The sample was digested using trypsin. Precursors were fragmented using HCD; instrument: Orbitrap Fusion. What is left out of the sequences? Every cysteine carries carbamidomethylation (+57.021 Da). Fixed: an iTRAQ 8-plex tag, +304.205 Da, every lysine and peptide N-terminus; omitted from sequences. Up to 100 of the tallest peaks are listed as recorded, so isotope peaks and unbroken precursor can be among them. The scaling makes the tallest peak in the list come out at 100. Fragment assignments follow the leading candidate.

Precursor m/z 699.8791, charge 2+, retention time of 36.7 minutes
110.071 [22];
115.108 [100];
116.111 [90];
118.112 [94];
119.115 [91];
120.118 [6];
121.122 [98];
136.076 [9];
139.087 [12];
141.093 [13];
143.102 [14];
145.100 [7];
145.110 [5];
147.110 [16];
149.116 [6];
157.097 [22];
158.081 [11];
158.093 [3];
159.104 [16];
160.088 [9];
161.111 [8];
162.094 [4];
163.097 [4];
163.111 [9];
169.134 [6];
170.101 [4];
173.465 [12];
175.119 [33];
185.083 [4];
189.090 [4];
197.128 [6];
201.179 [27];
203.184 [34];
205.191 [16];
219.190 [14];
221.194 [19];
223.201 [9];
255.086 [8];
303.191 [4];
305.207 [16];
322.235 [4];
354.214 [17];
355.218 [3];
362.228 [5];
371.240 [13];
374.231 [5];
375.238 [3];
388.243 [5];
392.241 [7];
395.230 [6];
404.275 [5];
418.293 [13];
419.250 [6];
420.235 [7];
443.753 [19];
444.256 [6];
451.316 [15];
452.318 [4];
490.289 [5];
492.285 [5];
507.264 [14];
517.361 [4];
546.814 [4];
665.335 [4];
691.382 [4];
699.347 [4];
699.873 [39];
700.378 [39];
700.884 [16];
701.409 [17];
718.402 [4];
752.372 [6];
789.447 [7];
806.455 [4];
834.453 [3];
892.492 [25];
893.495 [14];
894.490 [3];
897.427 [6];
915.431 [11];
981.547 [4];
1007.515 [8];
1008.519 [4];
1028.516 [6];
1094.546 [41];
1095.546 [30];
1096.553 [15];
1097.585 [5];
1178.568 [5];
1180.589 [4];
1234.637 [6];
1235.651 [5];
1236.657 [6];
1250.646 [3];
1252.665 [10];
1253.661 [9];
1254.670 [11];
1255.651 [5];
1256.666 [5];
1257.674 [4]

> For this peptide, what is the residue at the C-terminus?
Arginine, i.e. R.

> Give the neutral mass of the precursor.
1397.744 Da, the result of (m/z minus 1.00728) times 2.

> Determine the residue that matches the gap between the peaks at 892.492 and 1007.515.
Peak-to-peak difference 115.023; matches asparagine (N) with deamidation, residue mass 115.027.

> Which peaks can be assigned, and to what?
tag reporter 115.108
tag reporter 116.111
tag reporter 118.112
tag reporter 119.115
tag reporter 120.118
tag reporter 121.122
imm. Y 136.076
y1-NH3 158.093
y1 175.119
y3-NH3 354.214
y3-NH3 13C 355.218
y3 371.240
b1 392.241
b2 507.264
b4 665.335
precursor 2+ 699.873
precursor 2+ 13C 700.378
precursor 2+ 13C2 700.884
b5 752.372
y8 892.492
y8 13C 893.495
b6-H2O 897.427
b6 915.431
y9 1007.515
y9 13C 1008.519
b7 1028.516

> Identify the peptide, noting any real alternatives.
SN[Deamidated]SASYIPVR
Estimated confidence: 99%

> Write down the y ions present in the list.
y1, y3, y8 and y9.

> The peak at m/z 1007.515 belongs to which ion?
m/z 1007.515 is identified as y9, representing the last 9 residues (NSASYIPVR), charge 1+.

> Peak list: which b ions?
b1, b2, b4, b5, b6 and b7.

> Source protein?
Muscular LMNA interacting protein (MLIP, I3LDI0), residues 361 to 370 (shared; other genes: 6).